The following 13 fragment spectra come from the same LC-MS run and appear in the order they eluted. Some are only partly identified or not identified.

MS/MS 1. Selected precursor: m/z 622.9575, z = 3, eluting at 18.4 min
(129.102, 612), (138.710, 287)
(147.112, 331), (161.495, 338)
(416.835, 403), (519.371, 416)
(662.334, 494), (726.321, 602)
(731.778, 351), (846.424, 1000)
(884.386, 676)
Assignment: HTRESDTGHPSPTDTTK, probability 90%
Intensity explained: 67%
Measured neutral mass: 1865.851 Da
Peak annotations: y_1-H2O+ at 129.102, y_1+ at 147.112, y_6+ at 662.334, b_6+ at 726.321, y_8+ at 846.424, b_8+ at 884.386

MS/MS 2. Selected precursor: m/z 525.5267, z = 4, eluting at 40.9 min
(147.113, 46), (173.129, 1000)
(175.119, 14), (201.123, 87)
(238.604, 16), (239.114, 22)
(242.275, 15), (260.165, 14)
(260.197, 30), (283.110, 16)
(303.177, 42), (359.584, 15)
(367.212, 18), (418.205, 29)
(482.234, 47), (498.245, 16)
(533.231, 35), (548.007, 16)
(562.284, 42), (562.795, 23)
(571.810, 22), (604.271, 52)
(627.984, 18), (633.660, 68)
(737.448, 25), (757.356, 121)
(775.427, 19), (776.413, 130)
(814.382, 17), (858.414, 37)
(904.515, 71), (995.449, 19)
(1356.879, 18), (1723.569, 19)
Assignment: SLGTGVRGNDTHKTAENTLK, probability 90%
Intensity explained: 70%
Measured neutral mass: 2098.078 Da
Peak annotations: y_1+ at 147.113, a_2+ at 173.129, b_2+ at 201.123, int. TH at 239.114, y_2+ at 260.197, int. DTHK at 482.234, y_10++ at 571.810, y_18+++ at 633.660, y_7+ at 776.413, y_8+ at 904.515

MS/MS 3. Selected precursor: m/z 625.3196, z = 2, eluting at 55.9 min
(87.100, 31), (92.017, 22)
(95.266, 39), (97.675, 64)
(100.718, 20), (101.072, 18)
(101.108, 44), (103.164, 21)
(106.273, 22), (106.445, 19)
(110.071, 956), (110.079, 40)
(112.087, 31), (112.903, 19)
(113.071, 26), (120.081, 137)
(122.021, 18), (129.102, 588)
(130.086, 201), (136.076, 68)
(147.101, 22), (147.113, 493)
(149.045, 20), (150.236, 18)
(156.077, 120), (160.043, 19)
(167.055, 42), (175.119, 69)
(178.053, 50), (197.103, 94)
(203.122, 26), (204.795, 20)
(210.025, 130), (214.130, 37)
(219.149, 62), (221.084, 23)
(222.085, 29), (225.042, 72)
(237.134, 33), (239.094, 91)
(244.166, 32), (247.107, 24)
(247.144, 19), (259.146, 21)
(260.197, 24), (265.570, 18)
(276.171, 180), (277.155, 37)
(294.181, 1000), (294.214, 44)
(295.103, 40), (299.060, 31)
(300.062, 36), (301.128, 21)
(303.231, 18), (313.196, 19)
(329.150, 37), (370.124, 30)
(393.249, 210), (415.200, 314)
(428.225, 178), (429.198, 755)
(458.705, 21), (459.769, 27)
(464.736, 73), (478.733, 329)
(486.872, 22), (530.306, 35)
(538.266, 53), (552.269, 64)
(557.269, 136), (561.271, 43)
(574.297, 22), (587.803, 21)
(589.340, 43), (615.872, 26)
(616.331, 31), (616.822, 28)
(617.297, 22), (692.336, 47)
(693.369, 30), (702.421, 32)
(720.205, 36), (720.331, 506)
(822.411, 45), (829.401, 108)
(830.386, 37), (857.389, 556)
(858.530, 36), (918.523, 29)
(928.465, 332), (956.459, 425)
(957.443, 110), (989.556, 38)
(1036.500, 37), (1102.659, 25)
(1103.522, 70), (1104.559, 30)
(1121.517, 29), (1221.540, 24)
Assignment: GRVDEYHVFK, probability 99%
Intensity explained: 74%
Measured neutral mass: 1248.625 Da
Peak annotations: imm(K) at 101.108, imm(H) at 110.071, imm(R-NH3) at 112.087, imm(F) at 120.081, y_1-H2O+ at 129.102, y_1-NH3+ at 130.086, imm(Y) at 136.076, y_1+ at 147.113, b_2-NH3+ at 197.103, b_2+ at 214.130, int. VF-CO at 219.149, int. HV at 237.134, int. VF at 247.144, y_2-H2O+ at 276.171, y_2-NH3+ at 277.155, y_2+ at 294.181, int. YH at 301.128, b_3+ at 313.196, y_3+ at 393.249, b_4+ at 428.225, b_7++ at 429.198, b_8++ at 478.733, y_4+ at 530.306, b_9++ at 552.269, b_5+ at 557.269, y_9-H2O++ at 587.803, a_6+ at 692.336, y_5+ at 693.369, b_6+ at 720.331, y_6+ at 822.411, b_7+ at 857.389, a_8+ at 928.465, b_8+ at 956.459, y_8+ at 1036.500, b_9+ at 1103.522

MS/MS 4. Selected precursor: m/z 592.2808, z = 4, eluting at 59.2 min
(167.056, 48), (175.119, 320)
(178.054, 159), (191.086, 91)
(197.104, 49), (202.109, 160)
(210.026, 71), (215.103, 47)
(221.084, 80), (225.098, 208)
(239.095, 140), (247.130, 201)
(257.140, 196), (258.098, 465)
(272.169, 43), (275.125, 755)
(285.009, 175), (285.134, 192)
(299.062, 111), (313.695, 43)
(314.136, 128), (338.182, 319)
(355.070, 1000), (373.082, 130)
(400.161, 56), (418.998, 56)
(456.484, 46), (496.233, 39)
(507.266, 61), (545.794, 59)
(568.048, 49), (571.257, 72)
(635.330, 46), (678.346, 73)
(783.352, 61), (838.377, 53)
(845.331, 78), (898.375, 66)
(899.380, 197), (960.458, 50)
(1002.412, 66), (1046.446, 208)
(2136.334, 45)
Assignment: HHSPDRDSSQEIADRQNAFR, probability 90%
Intensity explained: 24%
Measured neutral mass: 2365.094 Da
Peak annotations: y_1+ at 175.119, a_2+ at 247.130, b_2+ at 275.125, y_4+ at 507.266, y_9++ at 545.794, y_5+ at 635.330, y_8-NH3+ at 960.458, b_9-NH3+ at 1002.412

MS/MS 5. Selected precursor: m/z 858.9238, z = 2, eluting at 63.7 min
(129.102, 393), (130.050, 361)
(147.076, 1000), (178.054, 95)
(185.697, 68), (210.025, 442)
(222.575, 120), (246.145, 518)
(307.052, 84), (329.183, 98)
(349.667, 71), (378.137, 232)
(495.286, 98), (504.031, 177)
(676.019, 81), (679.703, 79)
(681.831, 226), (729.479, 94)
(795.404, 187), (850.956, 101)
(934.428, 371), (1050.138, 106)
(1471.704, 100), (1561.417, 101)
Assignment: KQAINIDTEEVDDAR, probability 60%
Measured neutral mass: 1715.833 Da
Peak annotations: y_8+ at 934.428, b_13+ at 1471.704

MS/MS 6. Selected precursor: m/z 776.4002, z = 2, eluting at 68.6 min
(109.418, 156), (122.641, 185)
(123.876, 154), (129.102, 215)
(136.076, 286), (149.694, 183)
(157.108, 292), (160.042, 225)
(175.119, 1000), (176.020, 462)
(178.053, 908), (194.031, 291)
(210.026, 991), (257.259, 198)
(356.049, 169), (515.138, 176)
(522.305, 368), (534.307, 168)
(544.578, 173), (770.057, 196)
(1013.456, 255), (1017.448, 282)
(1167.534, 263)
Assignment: RFTESQTYPGPIR, probability 90%
Intensity explained: 32%
Measured neutral mass: 1550.786 Da
Peak annotations: imm(Y) at 136.076, y_1-H2O+ at 157.108, y_1+ at 175.119, y_5-NH3+ at 522.305, b_8+ at 1013.456, b_10+ at 1167.534

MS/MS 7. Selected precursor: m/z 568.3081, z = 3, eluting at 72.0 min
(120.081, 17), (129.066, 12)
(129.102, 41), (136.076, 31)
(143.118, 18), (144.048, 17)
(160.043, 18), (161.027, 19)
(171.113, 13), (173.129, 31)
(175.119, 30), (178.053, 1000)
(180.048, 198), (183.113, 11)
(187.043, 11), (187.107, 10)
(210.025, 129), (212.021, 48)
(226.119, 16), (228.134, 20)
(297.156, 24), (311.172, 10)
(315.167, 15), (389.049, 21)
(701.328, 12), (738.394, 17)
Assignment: AGVSISSIEADDRVRK, probability 60%
Measured neutral mass: 1701.902 Da
Peak annotations: b_2+ at 129.066, y_1-H2O+ at 129.102, b_3+ at 228.134, b_4-H2O+ at 297.156, b_4+ at 315.167, y_13++ at 738.394

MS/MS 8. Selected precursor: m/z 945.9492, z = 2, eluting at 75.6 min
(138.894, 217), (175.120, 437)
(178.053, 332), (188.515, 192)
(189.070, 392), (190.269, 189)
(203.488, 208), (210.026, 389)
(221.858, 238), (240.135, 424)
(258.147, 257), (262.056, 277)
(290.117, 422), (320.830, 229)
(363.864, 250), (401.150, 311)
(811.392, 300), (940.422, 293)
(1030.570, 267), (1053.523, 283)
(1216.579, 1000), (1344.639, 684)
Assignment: GMTEKQYLEESEKYR, probability 99%
Intensity explained: 63%
Measured neutral mass: 1889.884 Da
Peak annotations: y_1+ at 175.120, b_2+ at 189.070, int. EK-H2O at 240.135, int. EK at 258.147, b_3+ at 290.117, b_4-H2O+ at 401.150, y_6+ at 811.392, y_7+ at 940.422, y_8+ at 1053.523, y_9+ at 1216.579, y_10+ at 1344.639

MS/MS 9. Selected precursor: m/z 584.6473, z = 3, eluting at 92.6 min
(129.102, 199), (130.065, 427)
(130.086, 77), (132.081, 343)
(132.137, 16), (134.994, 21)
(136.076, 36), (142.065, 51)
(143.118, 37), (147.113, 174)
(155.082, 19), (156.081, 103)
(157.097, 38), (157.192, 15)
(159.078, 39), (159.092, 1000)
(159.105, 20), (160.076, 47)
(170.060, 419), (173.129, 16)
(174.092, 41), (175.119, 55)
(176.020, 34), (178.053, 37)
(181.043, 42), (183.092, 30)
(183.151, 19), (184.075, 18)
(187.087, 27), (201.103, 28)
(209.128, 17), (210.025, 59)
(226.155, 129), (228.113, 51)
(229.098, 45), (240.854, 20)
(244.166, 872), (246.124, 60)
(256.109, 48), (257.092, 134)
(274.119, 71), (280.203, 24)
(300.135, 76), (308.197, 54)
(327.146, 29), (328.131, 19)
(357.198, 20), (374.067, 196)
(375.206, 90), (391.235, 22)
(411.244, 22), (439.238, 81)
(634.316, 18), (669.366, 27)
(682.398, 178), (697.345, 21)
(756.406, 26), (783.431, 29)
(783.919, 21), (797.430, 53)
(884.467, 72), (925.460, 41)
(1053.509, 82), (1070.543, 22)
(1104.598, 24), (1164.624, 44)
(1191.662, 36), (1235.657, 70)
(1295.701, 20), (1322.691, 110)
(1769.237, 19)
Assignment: WSAVNRVEQPPLMPK, probability 90%
Intensity explained: 51%
Measured neutral mass: 1750.920 Da
Peak annotations: y_1-H2O+ at 129.102, y_1-NH3+ at 130.086, y_1+ at 147.113, int. SA at 159.078, imm(W) at 159.092, y_2-H2O+ at 226.155, y_2+ at 244.166, a_2+ at 246.124, b_2-H2O+ at 256.109, b_2+ at 274.119, int. PPL at 308.197, b_3-H2O+ at 327.146, y_3-H2O+ at 357.198, y_3+ at 375.206, int. PPLM at 439.238, y_6+ at 682.398, b_6-NH3+ at 697.345, y_14++ at 783.431, b_8-NH3+ at 925.460, b_9-NH3+ at 1053.509, b_9+ at 1070.543

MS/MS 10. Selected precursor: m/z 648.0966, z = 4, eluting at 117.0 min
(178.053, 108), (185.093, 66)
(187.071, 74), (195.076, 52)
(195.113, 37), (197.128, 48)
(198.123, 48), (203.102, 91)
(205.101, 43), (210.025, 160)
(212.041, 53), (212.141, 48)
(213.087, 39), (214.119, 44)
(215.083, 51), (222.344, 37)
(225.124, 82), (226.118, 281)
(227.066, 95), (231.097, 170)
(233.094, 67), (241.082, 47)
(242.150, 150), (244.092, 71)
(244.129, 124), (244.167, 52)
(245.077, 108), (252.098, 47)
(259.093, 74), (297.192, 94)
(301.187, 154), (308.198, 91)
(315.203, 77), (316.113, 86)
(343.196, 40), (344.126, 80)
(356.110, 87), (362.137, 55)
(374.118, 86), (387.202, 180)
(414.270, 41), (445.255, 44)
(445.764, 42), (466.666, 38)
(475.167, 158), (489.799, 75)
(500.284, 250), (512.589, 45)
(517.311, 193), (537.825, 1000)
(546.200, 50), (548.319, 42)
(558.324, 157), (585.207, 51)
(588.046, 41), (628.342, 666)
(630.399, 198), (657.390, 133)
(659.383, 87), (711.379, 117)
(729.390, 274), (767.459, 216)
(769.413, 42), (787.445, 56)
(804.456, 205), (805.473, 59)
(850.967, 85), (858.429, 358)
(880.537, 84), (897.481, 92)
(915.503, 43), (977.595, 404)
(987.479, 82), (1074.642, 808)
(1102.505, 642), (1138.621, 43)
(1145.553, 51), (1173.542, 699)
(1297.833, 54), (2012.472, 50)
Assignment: RTELQTEEDAVGSVPPLHLTAGLR, probability 99%
Intensity explained: 74%
Measured neutral mass: 2588.357 Da
Peak annotations: int. DA at 187.071, int. PP at 195.113, int. VP at 197.128, int. TE-CO at 203.102, int. TE-H2O at 213.087, int. VGS-H2O at 226.118, int. ED-H2O at 227.066, int. TE at 231.097, int. EE-H2O at 241.082, int. LQ at 242.150, int. VGS at 244.129, int. ED at 245.077, int. EE at 259.093, int. PPL at 308.198, int. EDA at 316.113, int. LQT at 343.196, int. EED-H2O at 356.110, int. EED at 374.118, b_3+ at 387.202, int. PPLH at 445.255, int. TEED at 475.167, b_4+ at 500.284, y_5+ at 517.311, y_10++ at 537.825, b_5+ at 628.342, y_6+ at 630.399, y_13++ at 659.383, b_6-H2O+ at 711.379, b_6+ at 729.390, y_7+ at 767.459, b_7+ at 858.429, y_8+ at 880.537, y_9+ at 977.595, b_8+ at 987.479, y_10+ at 1074.642, b_9+ at 1102.505, a_10+ at 1145.553, b_10+ at 1173.542

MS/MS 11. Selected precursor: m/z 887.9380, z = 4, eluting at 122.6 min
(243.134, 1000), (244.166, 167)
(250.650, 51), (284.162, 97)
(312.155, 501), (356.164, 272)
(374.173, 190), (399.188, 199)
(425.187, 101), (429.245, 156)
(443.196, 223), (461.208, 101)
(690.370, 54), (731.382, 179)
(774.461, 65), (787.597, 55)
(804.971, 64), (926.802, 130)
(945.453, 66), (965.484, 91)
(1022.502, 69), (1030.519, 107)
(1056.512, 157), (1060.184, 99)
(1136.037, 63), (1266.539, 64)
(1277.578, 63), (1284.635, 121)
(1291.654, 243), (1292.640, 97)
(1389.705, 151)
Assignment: ELMSPVDPLGGLAHKDYYRDPATGYAPQYAPR, probability 60%
Measured neutral mass: 3547.723 Da
Peak annotations: b_2+ at 243.134, int. SPV at 284.162, int. PVD at 312.155, b_3-H2O+ at 356.164, b_3+ at 374.173, int. SPVD at 399.188, b_4-H2O+ at 443.196, b_4+ at 461.208, y_6+ at 731.382, y_8+ at 965.484, y_9+ at 1022.502, y_12+ at 1291.654, b_24++ at 1292.640

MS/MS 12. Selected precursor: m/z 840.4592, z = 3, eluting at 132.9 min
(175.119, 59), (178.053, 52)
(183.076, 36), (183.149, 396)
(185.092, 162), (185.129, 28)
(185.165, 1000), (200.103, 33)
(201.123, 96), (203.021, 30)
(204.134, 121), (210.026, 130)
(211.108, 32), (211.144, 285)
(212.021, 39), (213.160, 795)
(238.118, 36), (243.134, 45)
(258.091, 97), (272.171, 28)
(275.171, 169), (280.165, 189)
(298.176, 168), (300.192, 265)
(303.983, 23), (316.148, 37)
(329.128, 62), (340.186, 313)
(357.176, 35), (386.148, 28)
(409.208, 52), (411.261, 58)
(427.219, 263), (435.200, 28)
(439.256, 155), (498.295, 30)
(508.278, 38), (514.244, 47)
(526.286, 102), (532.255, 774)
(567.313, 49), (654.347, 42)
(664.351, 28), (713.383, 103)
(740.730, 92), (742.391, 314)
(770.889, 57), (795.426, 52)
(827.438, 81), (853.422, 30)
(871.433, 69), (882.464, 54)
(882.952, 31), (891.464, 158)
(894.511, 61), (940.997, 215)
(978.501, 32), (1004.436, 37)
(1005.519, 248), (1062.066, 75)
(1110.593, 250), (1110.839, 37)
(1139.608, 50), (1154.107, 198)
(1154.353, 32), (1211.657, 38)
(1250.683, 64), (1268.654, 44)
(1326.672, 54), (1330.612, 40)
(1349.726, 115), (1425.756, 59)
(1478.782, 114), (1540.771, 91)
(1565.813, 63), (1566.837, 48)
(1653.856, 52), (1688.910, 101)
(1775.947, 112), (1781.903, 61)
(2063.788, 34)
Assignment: VLSPLEVQLDVGRLEEPLPC(cam)AGK, probability 99%
Intensity explained: 81%
Measured neutral mass: 2518.356 Da
Peak annotations: int. PL-CO at 183.149, int. SP at 185.092, a_2+ at 185.165, int. LS at 201.123, y_2+ at 204.134, int. PL at 211.144, b_2+ at 213.160, int. LE at 243.134, int. PC(cam) at 258.091, y_3+ at 275.171, int. LSP-H2O at 280.165, int. LSP at 298.176, b_3+ at 300.192, int. PC(cam)A at 329.128, int. PLE at 340.186, int. EVQ at 357.176, int. PC(cam)AG at 386.148, int. LSPL at 411.261, y_8-H2O++ at 427.219, y_4+ at 435.200, int. PLEV at 439.256, y_5+ at 532.255, int. PLEVQ at 567.313, y_13++ at 713.383, y_20+++ at 740.730, y_7+ at 742.391, y_14++ at 770.889, y_15++ at 827.438, y_8-H2O+ at 853.422, y_8+ at 871.433, y_16-H2O++ at 882.464, y_16-NH3++ at 882.952, y_16++ at 891.464, y_17++ at 940.997, y_18++ at 1005.519, y_19++ at 1062.066, y_20++ at 1110.593, y_21++ at 1154.107, b_12+ at 1250.683, y_12+ at 1326.672, y_13+ at 1425.756, y_14+ at 1540.771, y_15+ at 1653.856, y_16+ at 1781.903

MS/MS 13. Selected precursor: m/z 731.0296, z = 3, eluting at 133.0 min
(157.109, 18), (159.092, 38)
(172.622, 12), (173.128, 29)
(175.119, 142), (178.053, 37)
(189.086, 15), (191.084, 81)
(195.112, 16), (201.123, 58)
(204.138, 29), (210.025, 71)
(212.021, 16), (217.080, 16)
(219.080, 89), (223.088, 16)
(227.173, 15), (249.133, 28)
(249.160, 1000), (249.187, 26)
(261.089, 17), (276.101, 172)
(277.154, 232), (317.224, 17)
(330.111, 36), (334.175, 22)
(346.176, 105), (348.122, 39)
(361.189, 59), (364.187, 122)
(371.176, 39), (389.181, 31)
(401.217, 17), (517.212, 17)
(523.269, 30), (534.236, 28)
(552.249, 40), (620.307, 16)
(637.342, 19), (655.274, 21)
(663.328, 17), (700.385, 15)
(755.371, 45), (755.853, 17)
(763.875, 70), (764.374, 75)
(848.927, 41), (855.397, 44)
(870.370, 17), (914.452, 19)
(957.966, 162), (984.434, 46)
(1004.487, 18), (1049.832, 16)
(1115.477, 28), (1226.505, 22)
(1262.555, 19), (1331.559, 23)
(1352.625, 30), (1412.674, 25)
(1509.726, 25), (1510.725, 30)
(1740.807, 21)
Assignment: YISMGLPPWAAWC(cam)NRVNR, probability 90%
Intensity explained: 73%
Measured neutral mass: 2190.067 Da
Peak annotations: y_1-H2O+ at 157.109, imm(W) at 159.092, int. IS-CO at 173.128, y_1+ at 175.119, int. SM-CO at 191.084, int. PP at 195.112, int. IS at 201.123, int. SM at 219.080, a_2+ at 249.160, int. SMG at 276.101, b_2+ at 277.154, b_3-H2O+ at 346.176, b_3+ at 364.187, int. PPWAA at 523.269, b_5-H2O+ at 534.236, b_5+ at 552.249, y_12++ at 763.875, y_12++ isotope at 764.374, y_14++ at 848.927, y_15++ at 914.452, y_16++ at 957.966, y_7+ at 1004.487, y_11-NH3+ at 1412.674, y_12-NH3+ at 1509.726, y_12-NH3+ isotope at 1510.725

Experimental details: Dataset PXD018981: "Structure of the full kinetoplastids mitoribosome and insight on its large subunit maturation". The study covers Leishmania tarentolae and Trypanosoma cruzi cruzi. Digestion of the proteins employed trypsin. Acquired on Q Exactive with HCD.